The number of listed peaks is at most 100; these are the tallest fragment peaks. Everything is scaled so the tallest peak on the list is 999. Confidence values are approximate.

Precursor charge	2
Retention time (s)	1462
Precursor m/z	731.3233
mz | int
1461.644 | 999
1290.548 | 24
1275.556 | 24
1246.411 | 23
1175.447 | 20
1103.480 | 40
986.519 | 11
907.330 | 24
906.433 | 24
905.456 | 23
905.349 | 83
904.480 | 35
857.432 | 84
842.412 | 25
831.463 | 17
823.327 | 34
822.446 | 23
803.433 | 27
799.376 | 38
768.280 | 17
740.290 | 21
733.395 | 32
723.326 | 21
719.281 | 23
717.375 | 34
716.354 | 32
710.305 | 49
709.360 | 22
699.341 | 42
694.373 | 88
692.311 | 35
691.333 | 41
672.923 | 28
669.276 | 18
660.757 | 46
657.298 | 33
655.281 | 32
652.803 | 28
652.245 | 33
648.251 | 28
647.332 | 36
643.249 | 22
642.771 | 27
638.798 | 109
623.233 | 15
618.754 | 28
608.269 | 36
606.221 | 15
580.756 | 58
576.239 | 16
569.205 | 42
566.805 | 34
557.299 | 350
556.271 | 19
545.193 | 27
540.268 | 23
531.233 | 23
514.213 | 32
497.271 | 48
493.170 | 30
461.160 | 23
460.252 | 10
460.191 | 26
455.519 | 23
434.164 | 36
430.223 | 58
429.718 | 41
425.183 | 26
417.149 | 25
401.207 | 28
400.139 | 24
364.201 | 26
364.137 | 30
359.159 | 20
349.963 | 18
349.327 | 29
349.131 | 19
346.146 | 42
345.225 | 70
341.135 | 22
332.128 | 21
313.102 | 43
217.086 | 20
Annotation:
* 1461.644 = precursor
* 557.299 = y5
* 694.373 = y6
* 857.432 = y7
* 905.349 = b8
* 345.225 = y3
* 1103.480 = y9
* 1275.556 = y11
* 540.268 = y5-NH3
* 740.290 = a7
* 359.159 = b4
* 768.280 = b7
* 460.252 = y4
Interpretation: GEATMDYHPDGLR
Estimated confidence: high, 99%
Modifications: none
Calculated mass: 1460.6354 Da
Mass error: -2.3 ppm
Explained intensity: 46%
Backbone bonds with an ion: 7 of 12
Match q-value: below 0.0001
Source protein: histidine kinase (CCNA_03272, A0A0H3CB79)
Position in protein: 443-455
Taxon: Caulobacter vibrioides
Neutral mass: 1460.632 Da
Order taken from the database: G1-E2, A3-T4, M5-D6, G11-R13

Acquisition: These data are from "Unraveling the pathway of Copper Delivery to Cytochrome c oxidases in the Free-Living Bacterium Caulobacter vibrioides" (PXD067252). The analysed material came from Caulobacter vibrioides NA1000. The sample: strain: NA1000; material: whole cells. The proteins were cleaved with trypsin. The instrument was timsTOF Pro.